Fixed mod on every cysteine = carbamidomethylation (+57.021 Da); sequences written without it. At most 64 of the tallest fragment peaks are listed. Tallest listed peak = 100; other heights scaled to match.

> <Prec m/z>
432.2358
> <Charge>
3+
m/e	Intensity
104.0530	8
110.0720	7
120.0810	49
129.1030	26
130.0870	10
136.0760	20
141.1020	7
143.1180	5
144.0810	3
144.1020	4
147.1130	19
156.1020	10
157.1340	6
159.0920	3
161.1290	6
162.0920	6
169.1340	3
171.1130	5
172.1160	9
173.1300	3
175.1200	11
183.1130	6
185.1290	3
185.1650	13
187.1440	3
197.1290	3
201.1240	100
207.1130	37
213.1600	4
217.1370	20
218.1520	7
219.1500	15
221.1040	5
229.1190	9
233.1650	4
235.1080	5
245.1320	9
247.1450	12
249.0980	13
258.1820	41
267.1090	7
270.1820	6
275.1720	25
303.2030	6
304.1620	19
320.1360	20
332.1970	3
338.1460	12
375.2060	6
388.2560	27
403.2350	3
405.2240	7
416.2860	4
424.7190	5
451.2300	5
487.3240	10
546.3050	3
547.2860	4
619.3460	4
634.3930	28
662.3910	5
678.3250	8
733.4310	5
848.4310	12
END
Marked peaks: 175.12 y1; 304.16 y2; 547.29 y4; 678.33 y5; 848.43 y7; 424.72 y7++; 235.11 b2; 207.11 a2; 270.18 internal-VIG; 104.05 imm. M; 120.08 imm. F
Leading candidate: SFVIGLMKDER
Confidence: probable
Calculated mass: 1293.6751 Da | Error: +8.1 ppm | Matched intensity: 21% | Source protein: DNA primase (NCU02232, Q7S4G2) | Residues: 543-553 | Organism: Neurospora crassa | Measured neutral mass: 1293.686 Da | Stretches of unproven order: S1-F2, V3-I4, G5-L6, K8-D9

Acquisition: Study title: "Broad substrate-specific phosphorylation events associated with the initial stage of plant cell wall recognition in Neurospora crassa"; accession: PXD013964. Species: Neurospora crassa. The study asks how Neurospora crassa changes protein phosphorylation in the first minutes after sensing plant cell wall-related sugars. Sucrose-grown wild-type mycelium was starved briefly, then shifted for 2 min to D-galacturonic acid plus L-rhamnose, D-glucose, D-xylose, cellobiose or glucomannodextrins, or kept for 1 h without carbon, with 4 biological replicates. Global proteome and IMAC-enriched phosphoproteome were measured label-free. The sample: strain: FGSC 2489; genotype: wild type; medium: Vogel's salts, pre-grown on 2% sucrose; treatment: D-galacturonic acid + L-rhamnose; dose: 1 mM each; time: 2 minute. For digestion, trypsin was used. The mass spectrometer was Q Exactive.